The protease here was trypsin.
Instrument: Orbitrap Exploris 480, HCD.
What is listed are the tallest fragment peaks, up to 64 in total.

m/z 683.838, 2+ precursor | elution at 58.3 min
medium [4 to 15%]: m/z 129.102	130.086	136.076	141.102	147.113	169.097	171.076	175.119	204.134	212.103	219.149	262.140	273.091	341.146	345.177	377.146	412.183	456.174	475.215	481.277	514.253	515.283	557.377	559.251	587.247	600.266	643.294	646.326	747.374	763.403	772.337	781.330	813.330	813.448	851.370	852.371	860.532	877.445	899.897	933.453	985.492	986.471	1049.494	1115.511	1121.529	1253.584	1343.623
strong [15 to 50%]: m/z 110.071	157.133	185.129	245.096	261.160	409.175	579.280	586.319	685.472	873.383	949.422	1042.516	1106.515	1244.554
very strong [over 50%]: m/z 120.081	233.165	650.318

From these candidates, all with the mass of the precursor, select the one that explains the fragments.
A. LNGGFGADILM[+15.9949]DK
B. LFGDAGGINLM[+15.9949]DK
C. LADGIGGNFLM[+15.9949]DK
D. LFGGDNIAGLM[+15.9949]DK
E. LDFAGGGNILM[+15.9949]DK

Option D, LFGGDNIAGLM[+15.9949]DK. b and y ions matched: 4 for A, 7 for B, 5 for C, 11 for D and 4 for E.

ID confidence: confident
Annotation:
147.113 y1
262.140 y2
409.175 y3
579.280 y5
650.318 y6
763.403 y7
877.445 y8
1049.494 y10
1106.515 y11
1253.584 y12
261.160 b2
129.102 y1-18
130.086 y1-17
345.177 y3-64
515.283 y5-64
586.319 y6-64
813.448 y8-64
985.492 y10-64
1042.516 y11-64
587.247 b6-17
233.165 a2
377.146 internal FGGD
120.081 immonium F